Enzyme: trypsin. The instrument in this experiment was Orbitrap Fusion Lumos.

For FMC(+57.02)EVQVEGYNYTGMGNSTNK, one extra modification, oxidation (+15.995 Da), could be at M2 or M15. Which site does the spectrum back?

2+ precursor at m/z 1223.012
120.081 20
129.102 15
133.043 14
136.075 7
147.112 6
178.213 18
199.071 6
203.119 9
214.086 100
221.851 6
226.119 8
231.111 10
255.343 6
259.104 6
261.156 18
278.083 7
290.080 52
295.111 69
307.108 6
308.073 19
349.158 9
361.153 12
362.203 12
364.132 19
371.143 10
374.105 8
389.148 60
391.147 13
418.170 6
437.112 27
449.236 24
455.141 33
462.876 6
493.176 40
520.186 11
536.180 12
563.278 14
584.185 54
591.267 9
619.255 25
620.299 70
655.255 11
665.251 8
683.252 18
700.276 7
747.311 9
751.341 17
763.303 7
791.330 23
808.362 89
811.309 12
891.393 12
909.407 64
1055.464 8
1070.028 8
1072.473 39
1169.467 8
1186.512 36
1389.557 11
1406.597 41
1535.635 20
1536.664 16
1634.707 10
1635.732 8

The modification must be on M2, not on M15, to fit b2 at 295.111, y8 at 808.362 and y9 at 909.407. The modification lies on M2, hence FM(+15.99)C(+57.02)EVQVEGYNYTGMGNSTNK.

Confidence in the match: 0.99
Fragment annotation: 147.112 y1, 261.156 y2, 362.203 y3, 449.236 y4, 563.278 y5, 620.299 y6, 751.341 y7, 808.362 y8, 909.407 y9, 1072.473 y10, 1186.512 y11, 1406.597 y13, 1535.635 y14, 1634.707 y15, 295.111 b2, 455.141 b3, 584.185 b4, 683.252 b5, 811.309 b6, 129.102 y1-H2O, 791.330 y8-NH3, 891.393 y9-H2O, 231.111 b2-CH4SO, 520.186 b4-CH4SO, 619.255 b5-CH4SO, 747.311 b6-CH4SO, 655.255 a5, 259.104 int GNS, 290.080 int C(+57.02)E, 308.073 int M(+15.99)C(+57.02), 389.148 int C(+57.02)EV, 437.112 int M(+15.99)C(+57.02)E, 536.180 int M(+15.99)C(+57.02)EV, 120.081 imm(F), 133.043 imm(C(cam)), 136.075 imm(Y)